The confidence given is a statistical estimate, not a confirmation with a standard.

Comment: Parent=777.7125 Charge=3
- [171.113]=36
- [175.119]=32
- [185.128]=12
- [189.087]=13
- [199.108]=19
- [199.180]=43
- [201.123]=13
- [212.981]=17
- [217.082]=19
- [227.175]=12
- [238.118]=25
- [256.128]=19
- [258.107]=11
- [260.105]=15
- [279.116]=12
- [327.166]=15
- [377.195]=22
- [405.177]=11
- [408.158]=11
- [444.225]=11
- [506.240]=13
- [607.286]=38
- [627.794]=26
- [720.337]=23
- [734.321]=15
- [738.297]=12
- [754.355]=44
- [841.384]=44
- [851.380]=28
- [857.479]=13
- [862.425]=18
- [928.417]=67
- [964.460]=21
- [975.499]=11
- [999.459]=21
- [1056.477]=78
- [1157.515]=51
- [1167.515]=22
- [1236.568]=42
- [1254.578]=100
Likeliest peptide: LAMQEFMILPTGASSFTEAMR
Probability correct: 99%
PTMs: none; Chemical formula: C102H163N25O31S3; Calculated mass: 2330.1109 Da; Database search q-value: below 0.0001; Protein's organism: Dreissena polymorpha; Observed mass: 2330.116 Da
Peak assignments: 171.113: int(PT-CO) | 175.119: y1+ | 185.128: b2+ | 199.108: int(PT) | 199.180: int(IL-CO) | 227.175: int(IL) | 238.118: int(PTG-H2O) | 256.128: int(PTG) | 258.107: int(QE) | 260.105: int(MQ) | 279.116: int(FM) | 327.166: int(PTGA) | 377.195: y3+ | 405.177: int(QEF) | 408.158: int(EFM) | 444.225: b4+ | 506.240: y4+ | 607.286: y5+ | 627.794: y12++ | 720.337: b6+ | 754.355: y6+ | 841.384: y7+ | 851.380: b7+ | 928.417: y8+ | 964.460: b8+ | 999.459: y9+ | 1056.477: y10+ | 1157.515: y11+ | 1236.568: y12-H2O+ | 1254.578: y12+

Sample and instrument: In terms of species, the sample is from Dreissena polymorpha. The digestion used trypsin. Spectrometer: Q Exactive.